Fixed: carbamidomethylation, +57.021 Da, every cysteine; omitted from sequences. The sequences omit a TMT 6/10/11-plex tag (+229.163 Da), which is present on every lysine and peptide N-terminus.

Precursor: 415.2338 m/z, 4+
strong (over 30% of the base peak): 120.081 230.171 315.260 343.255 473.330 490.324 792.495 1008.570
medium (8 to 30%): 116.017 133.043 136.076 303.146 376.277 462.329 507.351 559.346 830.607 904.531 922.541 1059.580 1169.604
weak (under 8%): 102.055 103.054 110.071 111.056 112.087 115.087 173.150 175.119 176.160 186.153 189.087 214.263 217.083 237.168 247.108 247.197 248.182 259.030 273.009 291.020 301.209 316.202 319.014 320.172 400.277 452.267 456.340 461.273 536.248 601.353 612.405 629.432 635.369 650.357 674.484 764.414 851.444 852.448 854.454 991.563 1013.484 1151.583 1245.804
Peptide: LFCSEYRPK
Chance of being right: 0.99
Molecular formula: C70[13C]8H122N16[15N]2O19S
Monoisotopic mass: 1656.9063 Da
Matched intensity: 73%
Bonds covered: 8 of 8
Order not fixed by the main ion series: none
Assigned peaks: y_1 +K 376.277, y_2 +P 473.330, y_2^2+ 237.168, y_3 +R 629.432, y_4 +Y 792.495, y_5^2+ +E 461.273, y_6 +S 1008.570, b_1 +L 343.255, b_2 +F 490.324, b_3 +C 650.357, y_3-NH3 612.405, y_5-H2O^2+ 452.267, y_7-NH3 1151.583, a_1 315.260, a_2 462.329, int SE-CO 189.087, int SE 217.083, int YR 320.172, int SEYR 536.248, immonium E 102.055, immonium R-NH3 112.087, immonium F 120.081, immonium C(cam) 133.043, immonium Y 136.076, intact tag 230.171

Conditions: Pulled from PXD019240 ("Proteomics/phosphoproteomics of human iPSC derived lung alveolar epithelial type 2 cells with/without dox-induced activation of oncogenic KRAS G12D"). The origin of the sample is Homo sapiens. The sample: strain: iPSC line with NKX2-1 GFP and SFTPC tdTomato reporters; material: iPSC-derived alveolar epithelial type 2 cells; genotype: doxycycline-inducible KRAS G12D in AAVS1; extract: whole proteome; tmt mix: doxycycline vs vehicle. Digestion enzyme: trypsin. Instrument used: Q Exactive HF-X. The peak lists were processed by MaxQuant, which moves fragments of known charge to their 1+ m/z.